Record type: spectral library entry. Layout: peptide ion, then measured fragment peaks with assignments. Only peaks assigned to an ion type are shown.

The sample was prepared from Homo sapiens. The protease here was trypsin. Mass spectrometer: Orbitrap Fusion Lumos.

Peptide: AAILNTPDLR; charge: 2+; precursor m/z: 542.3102
    (115.086;120) = a2
    (143.081;148) = b2
    (157.133;74) = internal-AI-CO
    (175.118;208) = y1
    (185.128;52) = internal-AI
    (199.180;199) = internal-IL-CO
    (213.087;34) = internal-PD
    (216.097;46) = internal-NT
    (227.175;66) = internal-IL
    (228.134;71) = internal-LN
    (256.165;416) = b3
    (271.177;50) = y2-NH3
    (288.202;884) = y2
    (329.184;34) = internal-LNT
    (341.216;48) = internal-ILN
    (349.185;40) = y6-H2O++
    (405.727;38) = y7-H2O++
    (483.256;88) = y4-NH3
    (500.283;267) = y4
    (601.331;264) = y5
    (697.361;152) = y6-H2O
    (698.350;233) = y6-NH3
    (715.373;999) = y6
    (810.442;68) = y7-H2O
    (811.435;148) = y7-NH3
    (828.456;960) = y7
    (941.538;119) = y8
Certainty: 99%

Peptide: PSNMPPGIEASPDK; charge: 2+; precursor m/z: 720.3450
    (129.102;184) = y1-H2O
    (130.085;60) = y1-NH3
    (147.112;183) = y1
    (157.096;127) = a2
    (167.080;52) = b2-H2O
    (185.091;146) = b2
    (281.124;264) = b3-H2O
    (299.134;769) = b3
    (359.193;118) = y3
    (402.181;147) = a4
    (413.148;90) = b4-NH3
    (430.175;77) = b4
    (446.225;54) = y4
    (494.263;70) = internal-PPGIE
    (499.235;69) = a5
    (505.758;88) = y10++
    (527.223;47) = b5
    (646.304;90) = y6
    (816.414;96) = y8
    (913.462;353) = y9
    (992.510;57) = y10-H2O
    (1010.515;999) = y10
    (1141.556;76) = y11
Certainty: 99%

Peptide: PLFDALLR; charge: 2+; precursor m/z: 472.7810
    (120.080;355) = immonium F
    (175.118;163) = y1
    (183.148;844) = a2
    (211.143;374) = b2
    (358.211;632) = b3
    (587.344;247) = y5
    (734.415;999) = y6
    (847.500;501) = y7
Certainty: 95%